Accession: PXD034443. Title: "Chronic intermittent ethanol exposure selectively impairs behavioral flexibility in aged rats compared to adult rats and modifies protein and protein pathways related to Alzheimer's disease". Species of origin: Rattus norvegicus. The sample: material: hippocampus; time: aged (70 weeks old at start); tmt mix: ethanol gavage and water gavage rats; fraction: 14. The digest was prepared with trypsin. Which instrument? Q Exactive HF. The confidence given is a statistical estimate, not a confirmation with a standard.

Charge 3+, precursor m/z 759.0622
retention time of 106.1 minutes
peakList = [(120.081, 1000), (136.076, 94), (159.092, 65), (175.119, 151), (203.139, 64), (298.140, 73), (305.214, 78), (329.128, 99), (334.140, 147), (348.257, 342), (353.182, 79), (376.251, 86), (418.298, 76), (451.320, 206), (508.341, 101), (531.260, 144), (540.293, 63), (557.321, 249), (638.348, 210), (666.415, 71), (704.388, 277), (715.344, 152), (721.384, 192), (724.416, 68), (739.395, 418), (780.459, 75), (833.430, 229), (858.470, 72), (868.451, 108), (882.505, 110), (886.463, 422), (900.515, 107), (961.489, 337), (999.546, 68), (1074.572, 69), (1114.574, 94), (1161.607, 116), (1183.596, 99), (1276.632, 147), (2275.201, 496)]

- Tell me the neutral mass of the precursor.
  Mass (neutral) 2274.165 Da, computed as (m/z − 1.00728) × 3.

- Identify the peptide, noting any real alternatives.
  {"[TMTpro]-AFDTFLDSLQEFPWVR": 0.99}

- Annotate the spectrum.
  120.081	immonium F
886.463	b5
739.395	b4
348.257	a1
961.489	y7
704.388	y5
557.321	y4
833.430	y6
638.348	b3
721.384	b4-H2O
175.119	y1
1276.632	y10
1161.607	y9
868.451	b5-H2O
1183.596	b8-H2O
1114.574	b7
376.251	b1
305.214	whole tag
858.470	a5
1074.572	y8
999.546	b6
159.092	immonium W
540.293	y4-NH3